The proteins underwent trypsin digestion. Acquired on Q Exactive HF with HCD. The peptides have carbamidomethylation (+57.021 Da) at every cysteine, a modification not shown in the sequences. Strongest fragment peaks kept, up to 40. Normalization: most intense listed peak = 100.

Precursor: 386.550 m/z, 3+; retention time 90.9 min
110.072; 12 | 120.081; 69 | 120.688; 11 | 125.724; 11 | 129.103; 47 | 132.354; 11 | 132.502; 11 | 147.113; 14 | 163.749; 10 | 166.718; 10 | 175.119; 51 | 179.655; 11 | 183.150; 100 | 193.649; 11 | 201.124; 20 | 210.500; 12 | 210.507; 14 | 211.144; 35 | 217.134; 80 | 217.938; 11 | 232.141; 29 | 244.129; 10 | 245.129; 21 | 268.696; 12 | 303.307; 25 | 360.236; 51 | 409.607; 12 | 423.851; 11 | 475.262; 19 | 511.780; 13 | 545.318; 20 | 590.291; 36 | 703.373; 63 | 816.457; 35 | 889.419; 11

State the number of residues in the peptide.
Number of residues: 10.

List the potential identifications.
PFPIIDDKGR
ID confidence: 99%
Alternative assignments: none

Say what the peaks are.
120.08 imm. F | 175.12 y1 | 183.15 int. PI-CO | 211.14 int. PI | 217.13 a2 | 232.14 y2 | 244.13 int. DK | 245.13 b2 | 360.24 y3 | 475.26 y4 | 590.29 y5 | 703.37 y6 | 816.46 y7